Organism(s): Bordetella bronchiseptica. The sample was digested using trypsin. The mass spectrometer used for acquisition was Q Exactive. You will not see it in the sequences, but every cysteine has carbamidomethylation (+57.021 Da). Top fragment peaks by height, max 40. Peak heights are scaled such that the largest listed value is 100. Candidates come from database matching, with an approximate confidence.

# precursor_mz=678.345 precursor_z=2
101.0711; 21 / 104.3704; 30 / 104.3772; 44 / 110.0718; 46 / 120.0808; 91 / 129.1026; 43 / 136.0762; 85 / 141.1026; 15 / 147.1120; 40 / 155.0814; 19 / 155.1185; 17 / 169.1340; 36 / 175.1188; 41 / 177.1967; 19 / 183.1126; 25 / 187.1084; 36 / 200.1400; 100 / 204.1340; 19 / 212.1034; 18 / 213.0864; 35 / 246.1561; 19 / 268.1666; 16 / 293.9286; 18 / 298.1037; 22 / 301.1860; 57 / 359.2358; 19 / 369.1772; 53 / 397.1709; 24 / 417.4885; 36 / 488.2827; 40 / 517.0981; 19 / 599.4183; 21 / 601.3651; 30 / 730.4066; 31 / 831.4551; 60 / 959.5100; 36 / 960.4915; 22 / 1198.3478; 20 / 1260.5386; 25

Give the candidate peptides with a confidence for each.
(-17.03)-QADVQTEIELAR - 99%

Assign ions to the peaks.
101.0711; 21 [Q immonium] / 104.3704; 30 [unassigned] / 104.3772; 44 [unassigned] / 110.0718; 46 [unassigned] / 120.0808; 91 [unassigned] / 129.1026; 43 [unassigned] / 136.0762; 85 [unassigned] / 141.1026; 15 [unassigned] / 147.1120; 40 [unassigned] / 155.0814; 19 [a2] / 155.1185; 17 [unassigned] / 169.1340; 36 [unassigned] / 175.1188; 41 [y1] / 177.1967; 19 [unassigned] / 183.1126; 25 [unassigned] / 187.1084; 36 [unassigned] / 200.1400; 100 [unassigned] / 204.1340; 19 [unassigned] / 212.1034; 18 [unassigned] / 213.0864; 35 [unassigned] / 246.1561; 19 [y2] / 268.1666; 16 [unassigned] / 293.9286; 18 [unassigned] / 298.1037; 22 [b3] / 301.1860; 57 [unassigned] / 359.2358; 19 [y3] / 369.1772; 53 [a4] / 397.1709; 24 [b4] / 417.4885; 36 [unassigned] / 488.2827; 40 [y4] / 517.0981; 19 [unassigned] / 599.4183; 21 [unassigned] / 601.3651; 30 [y5] / 730.4066; 31 [y6] / 831.4551; 60 [y7] / 959.5100; 36 [y8] / 960.4915; 22 [unassigned] / 1198.3478; 20 [unassigned] / 1260.5386; 25 [unassigned]

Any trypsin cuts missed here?
Zero.

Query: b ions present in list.
b3 and b4.

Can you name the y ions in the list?
y1, y2, y3, y4, y5, y6, y7 and y8.

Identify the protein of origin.
Probable parvulin-type peptidyl-prolyl cis-trans isomerase (BB3803, Q7WCX5), residues 79 to 90.